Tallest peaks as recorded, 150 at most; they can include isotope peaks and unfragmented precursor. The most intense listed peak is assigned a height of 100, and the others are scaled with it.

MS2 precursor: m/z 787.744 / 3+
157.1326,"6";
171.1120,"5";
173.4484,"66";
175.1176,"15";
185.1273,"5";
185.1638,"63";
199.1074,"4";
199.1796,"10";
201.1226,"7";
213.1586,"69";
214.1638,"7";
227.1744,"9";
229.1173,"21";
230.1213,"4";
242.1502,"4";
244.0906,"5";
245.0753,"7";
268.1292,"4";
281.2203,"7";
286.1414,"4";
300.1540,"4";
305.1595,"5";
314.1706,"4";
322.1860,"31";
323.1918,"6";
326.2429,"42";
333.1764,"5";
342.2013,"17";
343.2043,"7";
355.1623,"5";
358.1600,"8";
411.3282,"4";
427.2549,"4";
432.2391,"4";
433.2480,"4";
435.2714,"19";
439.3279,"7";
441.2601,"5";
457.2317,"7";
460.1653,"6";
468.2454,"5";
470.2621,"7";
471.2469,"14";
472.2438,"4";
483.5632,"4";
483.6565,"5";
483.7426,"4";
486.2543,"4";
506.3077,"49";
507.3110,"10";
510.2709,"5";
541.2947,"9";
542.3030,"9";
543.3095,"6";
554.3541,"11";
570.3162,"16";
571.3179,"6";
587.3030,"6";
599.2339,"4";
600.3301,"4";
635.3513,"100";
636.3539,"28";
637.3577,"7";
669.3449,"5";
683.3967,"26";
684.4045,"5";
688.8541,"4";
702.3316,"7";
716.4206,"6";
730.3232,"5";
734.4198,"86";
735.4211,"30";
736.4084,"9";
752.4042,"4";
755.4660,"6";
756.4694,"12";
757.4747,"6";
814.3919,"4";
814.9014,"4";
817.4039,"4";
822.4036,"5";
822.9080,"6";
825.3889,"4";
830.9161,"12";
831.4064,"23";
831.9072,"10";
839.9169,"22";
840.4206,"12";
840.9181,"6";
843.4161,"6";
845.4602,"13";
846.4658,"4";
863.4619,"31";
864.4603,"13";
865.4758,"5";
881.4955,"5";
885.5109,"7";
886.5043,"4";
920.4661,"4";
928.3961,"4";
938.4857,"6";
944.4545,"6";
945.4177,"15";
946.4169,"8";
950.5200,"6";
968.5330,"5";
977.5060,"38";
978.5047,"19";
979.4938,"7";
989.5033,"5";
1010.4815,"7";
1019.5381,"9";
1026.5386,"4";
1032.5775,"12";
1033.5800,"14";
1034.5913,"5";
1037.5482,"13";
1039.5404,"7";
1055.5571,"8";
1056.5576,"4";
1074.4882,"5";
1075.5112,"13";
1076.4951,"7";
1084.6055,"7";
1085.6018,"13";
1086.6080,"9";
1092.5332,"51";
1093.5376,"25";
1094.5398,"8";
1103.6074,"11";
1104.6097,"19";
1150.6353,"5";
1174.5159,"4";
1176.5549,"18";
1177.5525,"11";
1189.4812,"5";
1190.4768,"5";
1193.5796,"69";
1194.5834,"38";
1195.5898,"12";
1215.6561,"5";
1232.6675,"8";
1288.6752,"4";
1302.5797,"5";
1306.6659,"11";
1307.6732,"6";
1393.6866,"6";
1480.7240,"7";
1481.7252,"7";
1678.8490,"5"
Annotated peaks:
- 175.12: y1+ +R
- 322.19: y2+ +F
- 435.27: y3+ +L
- 506.31: y4+ +A
- 635.35: y5+ +E
- 734.42: y6+ +V
- 863.46: y7+ +E
- 432.24: y7++
- 977.51: y8+ +N
- 1092.53: y9+ +D
- 1193.58: y10+ +T
- 1306.67: y11+ +L
- 1393.69: y12+ +S
- 1480.72: y13+ +S
- 839.92: y15++ +PT
- 213.16: b2+ +LV
- 326.24: b3+ +I
- 439.33: b4+ +L
- 554.35: b5+ +D
- 683.40: b6+ +E
- 881.50: b8+ +PT
- 968.53: b9+ +S
- 1055.56: b10+ +S
- 305.16: y2-NH3+
- 845.46: y7-H2O+
- 1075.51: y9-NH3+
- 1176.55: y10-NH3+
- 830.92: y15-H2O++
- 831.41: y15-NH3++
- 950.52: b9-H2O+
- 1037.55: b10-H2O+
- 1150.64: b11-H2O+
- 185.16: a2+
- 157.13: int(AL-CO)
- 171.11: int(PT-CO)
- 185.13: int(AL)
- 199.11: int(PT)
- 199.18: int(IL-CO)
- 201.12: int(SL)
- 227.17: int(IL)
- 229.12: int(LD)
- 244.09: int(NE)
- 245.08: int(DE)
- 268.13: int(PTS-H2O)
- 286.14: int(PTS)
- 300.15: int(VEA)
- 314.17: int(EAL)
- 342.20: int(ILD)
- 358.16: int(LDE)
- 460.17: int(TDNE)
- 471.25: int(ILDE)
- 486.25: int(PTSSL)
- 587.30: int(PTSSLT)
- 214.16: b2+ isotope
- 230.12: int(LD) isotope
- 323.19: y2+ isotope
- 343.20: int(ILD) isotope
- 507.31: y4+ isotope
- 636.35: y5+ isotope
- 637.36: y5+ 2nd isotope
- 684.40: b6+ isotope
- 735.42: y6+ isotope
- 831.91: y15-NH3++ isotope
- 840.42: y15++ isotope
- 840.92: y15++ 2nd isotope
- 846.47: y7-H2O+ isotope
- 864.46: y7+ isotope
- 978.50: y8+ isotope
- 1056.56: b10+ isotope
- 1093.54: y9+ isotope
- 1094.54: y9+ 2nd isotope
- 1177.55: y10-NH3+ isotope
- 1194.58: y10+ isotope
- 1195.59: y10+ 2nd isotope
- 1307.67: y11+ isotope
- 1481.73: y13+ isotope
Likeliest peptide: LVILDEPTSSLTDNEVEALFR [99%]
Chemical formula: C104H169N25O37; Monoisotopic mass: 2360.2111 Da; Intensity explained: 71%; Cleavages seen: 18 of 20; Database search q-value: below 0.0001; Precursor neutral mass: 2360.210 Da; Residues whose order the peaks leave open: L1-V2, P7-T8

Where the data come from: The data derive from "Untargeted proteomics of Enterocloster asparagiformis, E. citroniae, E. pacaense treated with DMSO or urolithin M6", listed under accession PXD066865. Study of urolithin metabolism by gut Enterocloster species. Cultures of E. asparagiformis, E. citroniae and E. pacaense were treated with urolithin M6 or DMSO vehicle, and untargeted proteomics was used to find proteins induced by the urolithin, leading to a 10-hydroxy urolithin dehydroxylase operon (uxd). Conditions of this sample: material: cell lysate; treatment: vehicle (DMSO); time: 4 h. Digest: trypsin. The experiment used Orbitrap Fusion as its mass spectrometer.